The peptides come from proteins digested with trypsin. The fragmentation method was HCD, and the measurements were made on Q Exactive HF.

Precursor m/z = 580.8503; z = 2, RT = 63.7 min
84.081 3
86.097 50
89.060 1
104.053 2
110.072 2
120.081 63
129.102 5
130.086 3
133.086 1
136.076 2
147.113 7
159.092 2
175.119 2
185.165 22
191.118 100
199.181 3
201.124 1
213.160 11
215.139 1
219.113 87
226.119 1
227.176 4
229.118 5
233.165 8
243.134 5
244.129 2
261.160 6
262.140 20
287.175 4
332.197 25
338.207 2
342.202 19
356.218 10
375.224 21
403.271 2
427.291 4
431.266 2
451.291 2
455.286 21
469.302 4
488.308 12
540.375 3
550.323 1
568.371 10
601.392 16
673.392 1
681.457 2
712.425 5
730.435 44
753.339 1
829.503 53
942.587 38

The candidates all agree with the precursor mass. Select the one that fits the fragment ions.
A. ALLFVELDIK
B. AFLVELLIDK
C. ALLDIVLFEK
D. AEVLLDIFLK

B, i.e. AFLVELLIDK.

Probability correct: 99%
Fragment annotation: 147.113 = y1 | 262.140 = y2 | 375.224 = y3 | 488.308 = y4 | 601.392 = y5 | 730.435 = y6 | 829.503 = y7 | 942.587 = y8 | 219.113 = b2 | 332.197 = b3 | 431.266 = b4 | 673.392 = b6 | 129.102 = y1-H2O | 130.086 = y1-NH3 | 244.129 = y2-H2O | 712.425 = y6-H2O | 191.118 = a2 | 403.271 = a4 | 185.165 = internal LV-CO | 199.181 = internal LL-CO | 201.124 = internal VE-CO | 213.160 = internal LV | 215.139 = internal EL-CO | 227.176 = internal LL | 229.118 = internal VE | 233.165 = internal FL-CO | 243.134 = internal EL | 261.160 = internal FL | 338.207 = internal ELL-H2O | 342.202 = internal LVE | 356.218 = internal ELL | 455.286 = internal LVEL | 469.302 = internal ELLI | 84.081 = imm(K-NH3) | 86.097 = imm(L/I) | 120.081 = imm(F)